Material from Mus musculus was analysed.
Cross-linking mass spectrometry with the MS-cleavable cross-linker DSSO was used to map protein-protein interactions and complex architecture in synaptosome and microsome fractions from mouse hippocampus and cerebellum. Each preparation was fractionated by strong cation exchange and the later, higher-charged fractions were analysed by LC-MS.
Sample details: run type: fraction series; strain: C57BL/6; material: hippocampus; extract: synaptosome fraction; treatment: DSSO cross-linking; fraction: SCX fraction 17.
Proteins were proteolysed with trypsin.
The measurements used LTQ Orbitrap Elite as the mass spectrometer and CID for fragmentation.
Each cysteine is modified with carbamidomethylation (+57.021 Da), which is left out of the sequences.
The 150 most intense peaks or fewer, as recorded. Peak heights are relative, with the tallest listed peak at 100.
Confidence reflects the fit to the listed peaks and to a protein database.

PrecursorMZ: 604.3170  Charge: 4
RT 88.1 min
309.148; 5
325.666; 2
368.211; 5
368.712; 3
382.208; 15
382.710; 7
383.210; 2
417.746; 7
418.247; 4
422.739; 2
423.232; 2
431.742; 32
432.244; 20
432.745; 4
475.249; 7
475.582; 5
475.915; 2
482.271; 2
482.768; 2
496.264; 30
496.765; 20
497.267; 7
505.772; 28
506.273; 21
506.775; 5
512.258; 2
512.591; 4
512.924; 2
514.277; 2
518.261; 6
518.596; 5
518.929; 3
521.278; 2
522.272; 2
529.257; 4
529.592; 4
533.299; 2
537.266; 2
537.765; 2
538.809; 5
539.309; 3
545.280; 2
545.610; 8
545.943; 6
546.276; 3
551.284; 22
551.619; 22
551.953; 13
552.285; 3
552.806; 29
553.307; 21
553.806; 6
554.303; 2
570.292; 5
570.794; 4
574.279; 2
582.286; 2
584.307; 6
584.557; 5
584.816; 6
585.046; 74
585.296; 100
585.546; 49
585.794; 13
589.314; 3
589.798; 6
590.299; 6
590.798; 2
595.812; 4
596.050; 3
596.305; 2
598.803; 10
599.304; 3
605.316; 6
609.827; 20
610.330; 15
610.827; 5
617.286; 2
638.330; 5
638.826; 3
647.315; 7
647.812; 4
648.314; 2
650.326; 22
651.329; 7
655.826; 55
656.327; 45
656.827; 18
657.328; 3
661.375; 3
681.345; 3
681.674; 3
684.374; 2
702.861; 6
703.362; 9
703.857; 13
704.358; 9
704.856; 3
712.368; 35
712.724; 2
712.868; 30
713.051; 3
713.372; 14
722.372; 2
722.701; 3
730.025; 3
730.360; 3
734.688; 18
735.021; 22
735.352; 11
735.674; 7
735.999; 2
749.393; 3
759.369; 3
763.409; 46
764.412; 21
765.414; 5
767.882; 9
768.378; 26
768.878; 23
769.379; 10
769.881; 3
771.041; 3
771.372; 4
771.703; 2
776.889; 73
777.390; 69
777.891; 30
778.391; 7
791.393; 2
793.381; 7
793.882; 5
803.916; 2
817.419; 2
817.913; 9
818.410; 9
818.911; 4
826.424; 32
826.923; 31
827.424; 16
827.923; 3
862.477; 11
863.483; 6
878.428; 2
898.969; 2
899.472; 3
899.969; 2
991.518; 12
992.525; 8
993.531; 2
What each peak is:
325.67	b6^2
382.21	b7^2
382.71	b7^2+i
383.21	b7^2+2i
422.74	b8-H2O^2
423.23	b8-NH3^2
431.74	b8^2
432.24	b8^2+i
432.75	b8^2+2i
475.25	y13^3
475.58	y13^3+i
475.92	y13^3+2i
496.26	b9^2
496.77	b9^2+i
497.27	b9^2+2i
505.77	y9^2
506.27	y9^2+i
506.78	y9^2+2i
514.28	y4
518.26	y14^3
518.60	y14^3+i
518.93	y14^3+2i
522.27	b5
551.28	y15^3
551.62	y15^3+i
551.95	y15^3+2i
552.29	y15^3+3i
552.81	b10^2
553.31	b10^2+i
553.81	b10^2+2i
554.30	b10^2+3i
570.29	y10^2
570.79	y10^2+i
589.80	y11-H2O^2
590.30	y11-H2O^2+i
590.80	y11-H2O^2+2i
598.80	y11^2
599.30	y11^2+i
609.83	b11^2
610.33	b11^2+i
610.83	b11^2+2i
647.32	y12-NH3^2
647.81	y12-NH3^2+i
648.31	y12-NH3^2+2i
650.33	b6
651.33	b6+i
655.83	y12^2
656.33	y12^2+i
656.83	y12^2+2i
657.33	y12^2+3i
684.37	y6
702.86	b13^2
703.36	y13-H2O^2
703.86	y13-NH3^2
704.36	y13-NH3^2+i
704.86	y13-NH3^2+2i
712.37	y13^2
712.87	y13^2+i
713.37	y13^2+2i
763.41	b7
764.41	b7+i
765.41	b7+2i
767.88	y14-H2O^2
768.38	y14-NH3^2
768.88	y14-NH3^2+i
769.38	y14-NH3^2+2i
769.88	y14-NH3^2+3i
776.89	y14^2
777.39	y14^2+i
777.89	y14^2+2i
778.39	y14^2+3i
817.42	y15-H2O^2
817.91	y15-NH3^2
818.41	y15-NH3^2+i
818.91	y15-NH3^2+2i
826.42	y15^2
826.92	y15^2+i
827.42	y15^2+2i
827.92	y15^2+3i
862.48	b8
863.48	b8+i
991.52	b9
992.53	b9+i
993.53	b9+2i
Best candidate: IHVGDQIVEINGEPTQGITHTR
Reliability: firm
Alternatives: none
Modifications: none; Chemical formula: C103H168N32O35; Precursor error: +1.6 ppm; Intensity explained: 70%; Bonds covered: 11 of 21; Organism: Mus musculus; Precursor neutral mass: 2413.239 Da